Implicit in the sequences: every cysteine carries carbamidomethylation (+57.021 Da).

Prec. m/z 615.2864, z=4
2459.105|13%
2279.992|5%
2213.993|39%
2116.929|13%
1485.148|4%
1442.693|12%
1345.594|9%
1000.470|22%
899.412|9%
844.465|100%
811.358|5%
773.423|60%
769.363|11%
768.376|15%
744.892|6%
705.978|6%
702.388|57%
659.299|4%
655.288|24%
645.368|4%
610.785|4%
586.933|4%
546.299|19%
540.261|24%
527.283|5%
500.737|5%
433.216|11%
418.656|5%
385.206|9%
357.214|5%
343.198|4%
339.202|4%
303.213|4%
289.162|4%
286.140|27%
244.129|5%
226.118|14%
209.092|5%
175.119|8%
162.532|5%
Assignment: DKVDLEHQCGYITMLN[Deamidated]HNNR 0.95
Formula: C102H160N32O35S2 | Error: -0.0 ppm | Backbone bonds with an ion: 12 of 19 | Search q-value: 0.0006 | Observed mass: 2457.116 Da | Order taken from the database: D1-K2, D4-E6, Q8-Y11, H17-N18
Identified fragments: 175.119 [y(1)]; 289.162 [y(2)]; 540.261 [y(4)]; 655.288 [y(5)]; 768.376 [y(6)]; 899.412 [y(7)]; 1000.470 [y(8)]; 500.737 [y(8) 2+]; 811.358 [y(13) 2+]; 586.933 [y(14) 3+]; 705.978 [y(17) 3+]; 244.129 [b(2)]; 343.198 [b(3)]; 1345.594 [b(11)]; 226.118 [b(2)-H2O]; 610.785 [p-H2O 4+]

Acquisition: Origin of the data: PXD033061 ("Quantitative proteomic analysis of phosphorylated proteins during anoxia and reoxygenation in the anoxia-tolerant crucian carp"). Sample organism: Carassius carassius. Conditions of this sample: material: brain; extract: phosphopeptides (TiO2 enrichment). Digestion enzyme: trypsin. What were the spectra measured on? Q Exactive.